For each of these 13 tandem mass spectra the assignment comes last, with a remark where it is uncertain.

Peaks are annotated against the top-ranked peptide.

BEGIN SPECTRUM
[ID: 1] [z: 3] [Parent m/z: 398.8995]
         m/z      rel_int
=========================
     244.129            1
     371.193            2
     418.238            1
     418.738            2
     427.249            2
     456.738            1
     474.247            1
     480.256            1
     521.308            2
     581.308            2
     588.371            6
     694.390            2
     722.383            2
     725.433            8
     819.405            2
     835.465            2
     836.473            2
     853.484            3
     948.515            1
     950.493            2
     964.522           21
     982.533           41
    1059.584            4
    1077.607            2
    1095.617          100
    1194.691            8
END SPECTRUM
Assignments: 588.37 y4; 725.43 y5 +H; 853.48 y6 +Q; 427.25 y6^2; 982.53 y7 +E; 1095.62 y8 +L; 244.13 y2-NH3; 418.74 y6-NH3^2; 964.52 y7-H2O; 1077.61 y8-H2O; 1194.69 parent; 371.19 LEQ internal; 480.26 QHK(hib) internal
Rank 1: VLEQHK(hib)LNK
ID confidence: 0.90
Not ruled out: none
Calculated mass: 1193.6768 Da
Explained intensity: 89%
Backbone bonds with an ion: 5 of 8

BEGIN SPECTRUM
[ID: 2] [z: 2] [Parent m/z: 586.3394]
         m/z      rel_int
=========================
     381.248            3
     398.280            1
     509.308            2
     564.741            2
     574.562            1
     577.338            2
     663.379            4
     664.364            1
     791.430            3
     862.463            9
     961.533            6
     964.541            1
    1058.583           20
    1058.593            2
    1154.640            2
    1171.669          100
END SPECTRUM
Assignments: 791.43 y6; 862.46 y7 +A; 961.53 y8 +V; 1058.58 y9 +P; 381.25 b4; 509.31 b5 +Q; 577.34 parent-H2O^2; 1171.67 parent
Rank 1: LPVAQSQK(lac)TK
ID confidence: 0.80
Not ruled out: LPVAQSQKTK(lac) [0.05]; something unlisted [0.15]
Positional isomers that this scan does not fully resolve.

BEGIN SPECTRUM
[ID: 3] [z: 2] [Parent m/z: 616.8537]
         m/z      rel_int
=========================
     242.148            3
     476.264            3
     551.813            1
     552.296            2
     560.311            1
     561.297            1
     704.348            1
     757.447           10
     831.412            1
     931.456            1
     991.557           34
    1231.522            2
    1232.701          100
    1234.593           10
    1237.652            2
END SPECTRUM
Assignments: 757.45 y6; 991.56 y8 +PH; 560.31 y9^2 +Q; 242.15 b2 +LQ; 476.26 b4 +PH; 1232.70 parent
Rank 1: LQPHPGLEK(hib)K
ID confidence: 0.30
Not ruled out: LQPHPGLEKK(hib) [0.05]; something unlisted [0.65]
Positional isomers that this scan does not fully resolve.

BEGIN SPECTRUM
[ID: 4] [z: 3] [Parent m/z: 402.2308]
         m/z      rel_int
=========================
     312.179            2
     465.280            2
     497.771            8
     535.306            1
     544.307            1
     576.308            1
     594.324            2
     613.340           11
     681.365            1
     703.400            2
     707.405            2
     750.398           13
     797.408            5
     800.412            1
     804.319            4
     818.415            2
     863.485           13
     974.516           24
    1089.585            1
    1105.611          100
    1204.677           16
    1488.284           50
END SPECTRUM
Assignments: 312.18 y2 +HR; 613.34 y4 +K(hib)S; 750.40 y5 +H; 863.49 y6 +L; 1105.61 y8 +IE; 974.52 y7-H2O; 544.31 y8-H2O^2; 1204.68 parent; 465.28 LHK(hib) internal; 594.32 ELHK(hib) internal
Rank 1: VIELHK(hib)SHR
ID confidence: 0.85
Not ruled out: something unlisted [0.15]
Calculated mass: 1203.6724 Da
Explained intensity: 70%
Backbone bonds with an ion: 5 of 8

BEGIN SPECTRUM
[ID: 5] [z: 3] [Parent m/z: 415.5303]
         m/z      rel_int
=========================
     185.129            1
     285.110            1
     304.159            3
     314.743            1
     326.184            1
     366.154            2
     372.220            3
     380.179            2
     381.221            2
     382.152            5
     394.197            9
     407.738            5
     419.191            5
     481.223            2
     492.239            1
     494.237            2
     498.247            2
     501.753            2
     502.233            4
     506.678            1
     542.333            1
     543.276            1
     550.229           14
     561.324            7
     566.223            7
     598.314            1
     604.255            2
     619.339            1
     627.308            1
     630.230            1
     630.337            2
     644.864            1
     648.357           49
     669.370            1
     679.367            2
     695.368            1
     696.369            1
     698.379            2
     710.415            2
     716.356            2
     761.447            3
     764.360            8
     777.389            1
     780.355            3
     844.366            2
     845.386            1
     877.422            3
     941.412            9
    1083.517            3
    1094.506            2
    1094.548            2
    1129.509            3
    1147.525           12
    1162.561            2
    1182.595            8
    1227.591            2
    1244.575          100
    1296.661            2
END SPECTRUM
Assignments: 304.16 y2 +ER; 419.19 y3 +D; 550.23 y4 +M; 764.36 y5 +K(hib); 1147.53 y8 +M(ox)HV; 382.15 b3 +PM(ox)H; 481.22 b4 +V; 695.37 b5 +K(hib); 941.41 b7 +MD; 492.24 y7-NH3^2; 1129.51 y8-H2O; 877.42 b7-CH4SO; 394.20 parent-CH4SO^3; 1244.58 parent
Rank 1: PM(ox)HVK(hib)MDER
ID confidence: 0.85
Not ruled out: something unlisted [0.15]
Calculated mass: 1243.5689 Da
Explained intensity: 55%
Backbone bonds with an ion: 6 of 8

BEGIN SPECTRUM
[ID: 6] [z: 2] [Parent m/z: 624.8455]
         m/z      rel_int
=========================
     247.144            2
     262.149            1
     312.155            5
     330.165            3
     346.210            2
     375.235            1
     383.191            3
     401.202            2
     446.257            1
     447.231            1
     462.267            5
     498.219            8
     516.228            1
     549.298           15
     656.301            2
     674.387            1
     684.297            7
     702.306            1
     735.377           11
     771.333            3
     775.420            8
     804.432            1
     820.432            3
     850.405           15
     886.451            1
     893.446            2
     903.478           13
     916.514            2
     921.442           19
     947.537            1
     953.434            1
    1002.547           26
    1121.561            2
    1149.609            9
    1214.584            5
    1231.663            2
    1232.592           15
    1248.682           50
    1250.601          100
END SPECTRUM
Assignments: 446.26 y4; 775.42 y6 +K(lac)E; 903.48 y7 +Q; 1002.55 y8 +V; 1149.61 y9 +F; 247.14 b2 +VF; 346.21 b3 +V; 674.39 b5 +QK(lac); 916.51 b7 +EI; 886.45 y7-NH3; 1248.68 parent
Rank 1: VFVQK(lac)EIADK
ID confidence: 0.90
Not ruled out: none
Calculated mass: 1247.6762 Da
Explained intensity: 33%
Backbone bonds with an ion: 7 of 9

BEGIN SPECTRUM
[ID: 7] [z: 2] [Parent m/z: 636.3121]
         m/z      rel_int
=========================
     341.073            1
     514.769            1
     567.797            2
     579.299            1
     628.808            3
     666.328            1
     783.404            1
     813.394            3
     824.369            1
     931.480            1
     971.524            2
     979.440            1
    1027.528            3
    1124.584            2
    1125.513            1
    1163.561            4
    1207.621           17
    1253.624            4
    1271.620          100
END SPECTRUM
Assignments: 579.30 y5; 666.33 y6 +S; 813.39 y7 +F; 1027.53 y8 +K(hib); 1124.58 y9 +P; 824.37 b6; 1125.51 b9 +PGF; 1271.62 parent
Rank 1: M(ox)PK(hib)FSMPGFK
ID confidence: 0.40
Not ruled out: something unlisted [0.60]

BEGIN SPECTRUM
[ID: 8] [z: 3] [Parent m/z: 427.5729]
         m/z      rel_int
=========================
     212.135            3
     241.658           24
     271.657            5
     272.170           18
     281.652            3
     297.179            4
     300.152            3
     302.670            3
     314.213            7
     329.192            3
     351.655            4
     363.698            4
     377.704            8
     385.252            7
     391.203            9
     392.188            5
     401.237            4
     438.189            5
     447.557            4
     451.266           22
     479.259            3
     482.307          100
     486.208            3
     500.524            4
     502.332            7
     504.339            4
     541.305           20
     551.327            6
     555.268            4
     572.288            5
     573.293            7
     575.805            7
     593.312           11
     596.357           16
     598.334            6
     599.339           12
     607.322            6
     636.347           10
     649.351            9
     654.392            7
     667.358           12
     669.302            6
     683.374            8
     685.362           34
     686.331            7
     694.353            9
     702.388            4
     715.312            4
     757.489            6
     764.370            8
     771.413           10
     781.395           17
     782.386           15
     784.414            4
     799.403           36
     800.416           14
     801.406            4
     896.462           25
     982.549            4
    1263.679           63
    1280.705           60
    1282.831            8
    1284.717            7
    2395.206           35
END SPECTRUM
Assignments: 272.17 y2 +PR; 385.25 y3 +I; 482.31 y4 +P; 241.66 y4^2; 596.36 y5 +N; 683.37 y6 +S; 314.21 b2 +LK(lac); 451.27 b3 +H; 598.33 b4 +F; 685.36 b5 +S; 799.40 b6 +N; 896.46 b7 +P; 575.81 y9-NH3^2; 297.18 b2-NH3; 667.36 b5-H2O; 781.40 b6-H2O; 782.39 b6-NH3; 391.20 b6-H2O^2; 771.41 a6; 1280.71 parent; 486.21 HFSN internal
Rank 1: LK(lac)HFSNPIPR
ID confidence: 0.90
Not ruled out: none
Calculated mass: 1279.7037 Da
Explained intensity: 56%
Backbone bonds with an ion: 7 of 9

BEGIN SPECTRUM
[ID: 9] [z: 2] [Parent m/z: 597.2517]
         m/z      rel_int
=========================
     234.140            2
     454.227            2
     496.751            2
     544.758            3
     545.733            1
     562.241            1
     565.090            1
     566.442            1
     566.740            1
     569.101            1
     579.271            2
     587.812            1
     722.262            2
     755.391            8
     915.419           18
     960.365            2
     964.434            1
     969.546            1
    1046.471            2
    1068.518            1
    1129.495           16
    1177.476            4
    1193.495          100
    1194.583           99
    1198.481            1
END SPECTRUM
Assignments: 454.23 y4; 755.39 y6 +SK(hib); 915.42 y7 +C(cam); 1046.47 y8 +M; 960.37 b7; 722.26 b5-H2O; 1193.50 parent
Rank 1: M(ox)MC(cam)SK(hib)GYSK
ID confidence: 0.35
Not ruled out: something unlisted [0.65]

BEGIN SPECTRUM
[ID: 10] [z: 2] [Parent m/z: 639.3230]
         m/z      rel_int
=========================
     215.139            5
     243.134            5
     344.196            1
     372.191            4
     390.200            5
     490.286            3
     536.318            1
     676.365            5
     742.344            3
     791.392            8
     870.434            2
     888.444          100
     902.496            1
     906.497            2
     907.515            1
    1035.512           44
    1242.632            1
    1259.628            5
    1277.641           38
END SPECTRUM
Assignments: 490.29 y3 +K(hib)EK; 676.37 y4 +W; 791.39 y5 +D; 888.44 y6 +P; 1035.51 y7 +F; 243.13 b2 +EL; 390.20 b3 +F; 870.43 y6-H2O; 372.19 b3-H2O; 215.14 a2; 1277.64 parent; 742.34 PDWK(hib)E internal
Rank 1: ELFPDWK(hib)EK
ID confidence: 0.90
Not ruled out: none
Calculated mass: 1276.6340 Da
Explained intensity: 94%
Backbone bonds with an ion: 5 of 8

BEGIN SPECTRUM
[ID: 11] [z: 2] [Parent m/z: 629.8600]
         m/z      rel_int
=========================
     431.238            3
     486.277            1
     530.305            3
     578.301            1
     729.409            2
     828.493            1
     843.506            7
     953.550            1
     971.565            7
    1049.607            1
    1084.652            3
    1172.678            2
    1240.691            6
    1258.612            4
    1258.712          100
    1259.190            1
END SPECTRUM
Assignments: 431.24 y3 +FHK; 530.31 y4 +V; 843.51 y6 +K(hib)V; 971.57 y7 +Q; 1084.65 y8 +I; 729.41 b6; 828.49 b7 +V; 1258.71 parent
Rank 1: SSIQK(hib)VVFHK
ID confidence: 0.85
Not ruled out: something unlisted [0.15]
Calculated mass: 1257.7081 Da
Explained intensity: 88%
Backbone bonds with an ion: 5 of 9

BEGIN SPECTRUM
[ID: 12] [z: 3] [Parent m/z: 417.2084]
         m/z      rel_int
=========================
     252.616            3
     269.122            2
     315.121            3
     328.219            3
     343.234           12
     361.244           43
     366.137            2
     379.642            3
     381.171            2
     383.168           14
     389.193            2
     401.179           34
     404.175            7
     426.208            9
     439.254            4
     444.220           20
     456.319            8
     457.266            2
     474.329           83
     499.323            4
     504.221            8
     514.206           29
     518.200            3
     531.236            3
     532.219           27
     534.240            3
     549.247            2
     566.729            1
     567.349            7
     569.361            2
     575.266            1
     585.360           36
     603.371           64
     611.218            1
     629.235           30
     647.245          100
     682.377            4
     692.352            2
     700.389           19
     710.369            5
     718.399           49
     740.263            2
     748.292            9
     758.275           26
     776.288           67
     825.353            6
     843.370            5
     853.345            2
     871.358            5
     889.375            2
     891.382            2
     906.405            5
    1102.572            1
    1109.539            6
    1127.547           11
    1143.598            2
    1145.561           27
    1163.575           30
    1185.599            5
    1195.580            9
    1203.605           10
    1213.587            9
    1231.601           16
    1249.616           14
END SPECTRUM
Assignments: 361.24 y2 +K(hib)K; 474.33 y3 +L; 603.37 y4 +E; 718.40 y5 +D; 401.18 b3 +ERD; 532.22 b4 +M; 647.25 b5 +D; 776.29 b6 +E; 889.38 b7 +L; 343.23 y2-H2O; 456.32 y3-H2O; 585.36 y4-H2O; 700.39 y5-H2O; 269.12 b2-NH3; 383.17 b3-H2O; 514.21 b4-H2O; 629.24 b5-H2O; 315.12 b5-H2O^2; 758.28 b6-H2O; 379.64 b6-H2O^2; 871.36 b7-H2O; 504.22 a4; 748.29 a6; 1249.62 parent; 439.25 ELK(hib)-H2O internal; 457.27 ELK(hib) internal; 518.20 RDMD internal
Rank 1: ERDMDELK(hib)K
ID confidence: 0.80
Not ruled out: ERDMDELKK(hib) [0.10]
Positional isomers that this scan does not fully resolve.

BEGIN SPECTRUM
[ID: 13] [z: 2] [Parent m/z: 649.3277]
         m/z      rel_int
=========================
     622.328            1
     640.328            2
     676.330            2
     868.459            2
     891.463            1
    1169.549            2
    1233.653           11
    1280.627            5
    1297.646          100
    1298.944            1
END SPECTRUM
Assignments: 622.33 y4; 868.46 y6 +FV; 1169.55 y9 +GED; 676.33 b6; 640.33 parent-H2O^2; 1297.65 parent
Rank 1: KGEDFVK(hib)NM(ox)K
ID confidence: 0.35
Not ruled out: something unlisted [0.65]

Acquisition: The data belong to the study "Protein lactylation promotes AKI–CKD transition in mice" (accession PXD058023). Origin (species): Mus musculus. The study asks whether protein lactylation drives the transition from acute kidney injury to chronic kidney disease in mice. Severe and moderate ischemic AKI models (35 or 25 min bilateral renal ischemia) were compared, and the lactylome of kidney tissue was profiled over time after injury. Cleaved with trypsin. Acquisition instrument: timsTOF Pro. Peaks come from MaxQuant's processed lists, in which most multiply charged fragments are given as 1+.